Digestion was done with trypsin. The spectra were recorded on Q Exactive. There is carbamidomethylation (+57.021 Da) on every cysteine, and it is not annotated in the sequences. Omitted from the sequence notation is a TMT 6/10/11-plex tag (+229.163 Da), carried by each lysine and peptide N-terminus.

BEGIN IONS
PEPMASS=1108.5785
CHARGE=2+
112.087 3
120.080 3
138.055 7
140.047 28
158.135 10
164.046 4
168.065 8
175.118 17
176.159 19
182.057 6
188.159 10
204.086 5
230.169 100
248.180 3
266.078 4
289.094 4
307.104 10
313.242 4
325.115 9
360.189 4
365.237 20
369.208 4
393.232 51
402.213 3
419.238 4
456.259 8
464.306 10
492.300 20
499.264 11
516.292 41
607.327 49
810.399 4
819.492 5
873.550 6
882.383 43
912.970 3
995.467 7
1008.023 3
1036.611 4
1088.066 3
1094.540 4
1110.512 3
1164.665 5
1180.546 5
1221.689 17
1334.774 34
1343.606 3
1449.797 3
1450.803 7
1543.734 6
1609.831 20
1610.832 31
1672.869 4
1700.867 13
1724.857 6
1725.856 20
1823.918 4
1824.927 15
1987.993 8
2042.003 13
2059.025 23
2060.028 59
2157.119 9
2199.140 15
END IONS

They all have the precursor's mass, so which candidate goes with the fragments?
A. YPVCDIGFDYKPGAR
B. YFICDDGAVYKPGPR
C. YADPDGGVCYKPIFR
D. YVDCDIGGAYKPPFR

D; YVDCDIGGAYKPPFR.

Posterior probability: 0.99
Peak identities:
- 175.118: y1
- 419.238: y3
- 516.292: y4
- 873.550: y5
- 1036.611: y6
- 1164.665: y8
- 1221.689: y9
- 1334.774: y10
- 1449.797: y11
- 1609.831: y12
- 1724.857: y13
- 1823.918: y14
- 393.232: b1
- 492.300: b2
- 607.327: b3
- 882.383: b5
- 995.467: b6
- 1180.546: b9
- 1343.606: b10
- 1700.867: b11
- 402.213: y3-NH3
- 499.264: y4-NH3
- 365.237: a1
- 464.306: a2
- 1672.869: a11
- 112.087: R-NH3 immonium
- 120.080: F immonium
- 230.169: intact tag
- 1610.832: y12 isotope